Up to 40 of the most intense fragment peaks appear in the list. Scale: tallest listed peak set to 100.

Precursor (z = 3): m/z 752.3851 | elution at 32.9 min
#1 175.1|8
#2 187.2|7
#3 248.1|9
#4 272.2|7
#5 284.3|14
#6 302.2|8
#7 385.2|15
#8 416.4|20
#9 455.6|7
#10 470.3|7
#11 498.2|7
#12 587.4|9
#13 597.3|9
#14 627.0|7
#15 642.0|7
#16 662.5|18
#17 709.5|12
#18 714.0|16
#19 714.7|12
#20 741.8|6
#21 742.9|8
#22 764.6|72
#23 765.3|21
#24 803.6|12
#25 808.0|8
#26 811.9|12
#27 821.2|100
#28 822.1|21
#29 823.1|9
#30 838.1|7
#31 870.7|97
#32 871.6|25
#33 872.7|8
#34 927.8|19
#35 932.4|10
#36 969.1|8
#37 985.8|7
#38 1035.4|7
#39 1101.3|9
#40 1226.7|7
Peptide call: EGDTLVLTCAVTGNPRPN(+0.98)QIR
Chance of being right: 0.80
Lower-ranked matches: EGDTLVLTCAVTGN(+0.98)PRPNQIR (0.10)
The doubt is over which residue is modified.
Protein match: Cell adhesion molecule 4 (Cadm4, Q8R464) | Location: 237-257
Ion assignments (best match): y1 175.1, b2 187.2, b3 302.2, b4-H2O or y10+++ 385.2, y3 416.4, b6-H2O 597.3, y11++ 627.0, y12++ 662.5, y20+++ 709.5, y13++ 714.0, y14++ 764.6, y15-H2O++ 811.9, y15++ 821.2, y16++ 870.7, b9 932.4

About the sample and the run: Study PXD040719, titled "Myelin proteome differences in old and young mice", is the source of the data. In terms of species, the sample is from Mus musculus. Sample details: strain: C57BL/6J; material: sciatic nerve myelin fraction (pooled nerves); extract: myelin isolated by sucrose gradient ultracentrifugation. The protease here was trypsin. Instrument: Orbitrap Fusion Lumos; fragmentation: HCD. MS2 resolution: low (0.5 m/z tolerance).